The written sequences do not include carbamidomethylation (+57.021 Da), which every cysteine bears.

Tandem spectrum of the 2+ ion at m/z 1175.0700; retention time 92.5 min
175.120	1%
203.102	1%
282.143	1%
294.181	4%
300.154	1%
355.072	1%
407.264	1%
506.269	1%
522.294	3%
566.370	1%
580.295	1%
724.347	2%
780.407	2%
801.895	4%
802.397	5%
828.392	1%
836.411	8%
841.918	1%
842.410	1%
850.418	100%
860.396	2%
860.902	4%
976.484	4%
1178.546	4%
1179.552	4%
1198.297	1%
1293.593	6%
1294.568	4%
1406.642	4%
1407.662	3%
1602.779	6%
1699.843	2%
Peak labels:
175.120 → y1
203.102 → internal TT
282.143 → internal TTP-H2O
294.181 → internal PPV
300.154 → internal TTP
407.264 → internal PPVL
522.294 → internal PPVLD
801.895 → y14²⁺
802.397 → y14²⁺ 13C
841.918 → y15-NH3²⁺
850.418 → y15²⁺
976.484 → y8
1178.546 → y10
1179.552 → y10 13C
1293.593 → y11
1406.642 → y12
1602.779 → y14
1699.843 → y15
Proposed sequence: (ac)-NYKTTPPVLDSDGSFFLYSR
Confidence in the match: 90%
Molecular formula: C108H157N25O34
Calculated monoisotopic mass: 2348.1325 Da
Share of listed intensity explained: 82%
Species: Homo sapiens
Residues the ladder does not order: N1-T5, P7-V8, S11-D12, G13-S19

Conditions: The sample originates from Homo sapiens. The sample: material: serum antibodies; extract: desmoglein affinity-purified (bound) fraction; method: LC-MS/MS, Q Exactive Plus. Acquired with HCD fragmentation.